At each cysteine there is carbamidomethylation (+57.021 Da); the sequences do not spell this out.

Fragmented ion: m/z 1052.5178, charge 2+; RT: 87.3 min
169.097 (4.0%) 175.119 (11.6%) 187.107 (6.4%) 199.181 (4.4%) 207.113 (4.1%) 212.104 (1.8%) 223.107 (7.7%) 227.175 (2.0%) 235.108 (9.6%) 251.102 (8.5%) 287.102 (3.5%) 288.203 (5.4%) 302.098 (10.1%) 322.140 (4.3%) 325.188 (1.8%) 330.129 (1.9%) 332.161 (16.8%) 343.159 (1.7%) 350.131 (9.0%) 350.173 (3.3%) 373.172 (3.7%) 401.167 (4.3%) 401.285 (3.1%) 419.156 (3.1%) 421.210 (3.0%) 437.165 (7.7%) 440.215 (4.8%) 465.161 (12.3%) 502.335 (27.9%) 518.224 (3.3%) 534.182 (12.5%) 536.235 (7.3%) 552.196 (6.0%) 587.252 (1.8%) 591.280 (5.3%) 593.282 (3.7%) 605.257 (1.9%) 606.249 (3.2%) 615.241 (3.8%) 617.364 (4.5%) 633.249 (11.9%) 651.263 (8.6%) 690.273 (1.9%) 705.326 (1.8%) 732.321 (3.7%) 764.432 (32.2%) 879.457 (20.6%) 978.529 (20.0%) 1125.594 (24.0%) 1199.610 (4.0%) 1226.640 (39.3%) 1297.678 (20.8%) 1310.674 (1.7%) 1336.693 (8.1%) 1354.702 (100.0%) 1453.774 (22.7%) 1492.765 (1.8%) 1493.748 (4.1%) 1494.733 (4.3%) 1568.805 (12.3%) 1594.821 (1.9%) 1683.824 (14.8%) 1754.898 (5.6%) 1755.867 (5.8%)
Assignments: 175.119 y1 | 288.203 y2 | 401.285 y3 | 502.335 y4 | 617.364 y5 | 764.432 y6 | 879.457 y7 | 978.529 y8 | 1125.594 y9 | 1226.640 y10 | 1297.678 y11 | 1354.702 y12 | 1453.774 y13 | 1568.805 y14 | 1683.824 y15 | 187.107 b2 | 350.173 b3 | 421.210 b4 | 536.235 b5 | 651.263 b6 | 1336.693 y12-H2O | 169.097 b2-H2O | 332.161 b3-H2O | 518.224 b5-H2O | 633.249 b6-H2O | 732.321 b7-H2O | 199.181 int LL-CO | 207.113 int YA-CO | 223.107 int SY-CO | 227.175 int LL | 235.108 int YA | 251.102 int SY | 302.098 int ADD | 322.140 int SYA | 330.129 int DDV | 343.159 int DVGA | 401.167 int ADDV | 437.165 int SYAD | 465.161 int YADD
Sequences that fit:
* VSYADDVGATFVDFDTLLR (99%)
Modified residues: none | Molecular formula: C95H142N22O32 | Error: +2.4 ppm | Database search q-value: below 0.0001

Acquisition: Derived from Dreissena polymorpha. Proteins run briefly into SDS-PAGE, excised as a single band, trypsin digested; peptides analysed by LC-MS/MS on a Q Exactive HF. The sample was digested using trypsin.